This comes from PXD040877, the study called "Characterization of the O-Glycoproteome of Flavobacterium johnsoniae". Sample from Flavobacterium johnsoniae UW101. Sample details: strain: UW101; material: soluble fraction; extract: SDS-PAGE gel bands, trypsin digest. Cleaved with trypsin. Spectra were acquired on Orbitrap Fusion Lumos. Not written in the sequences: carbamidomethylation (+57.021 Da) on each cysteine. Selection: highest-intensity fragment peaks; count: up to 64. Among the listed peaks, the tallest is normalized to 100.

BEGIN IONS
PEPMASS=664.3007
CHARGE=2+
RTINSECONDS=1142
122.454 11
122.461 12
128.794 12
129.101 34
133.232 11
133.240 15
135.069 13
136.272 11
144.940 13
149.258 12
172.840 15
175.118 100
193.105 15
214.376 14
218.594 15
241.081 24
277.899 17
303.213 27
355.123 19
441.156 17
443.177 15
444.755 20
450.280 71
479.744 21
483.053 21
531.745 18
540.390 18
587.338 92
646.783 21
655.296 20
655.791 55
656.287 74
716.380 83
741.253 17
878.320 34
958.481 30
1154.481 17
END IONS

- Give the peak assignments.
  175.118: y1, 303.213: y2, 450.280: y3, 587.338: y4, 716.380: y5, 958.481: y7, 479.744: y7(2+), 241.081: b2, 878.320: b7, 655.296: precursor-18(2+), 655.791: precursor-17(2+), 656.287: precursor-17(2+) iso1

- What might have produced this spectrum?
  {"[-17.0265]-QEENQEHFKR": "99%"}

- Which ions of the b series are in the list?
  b2 and b7.

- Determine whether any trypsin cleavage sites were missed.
  The peptide has 1, after K9.

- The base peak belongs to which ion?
  What appears at m/z 175.118 is y1, namely the last residue (R), charge 1+.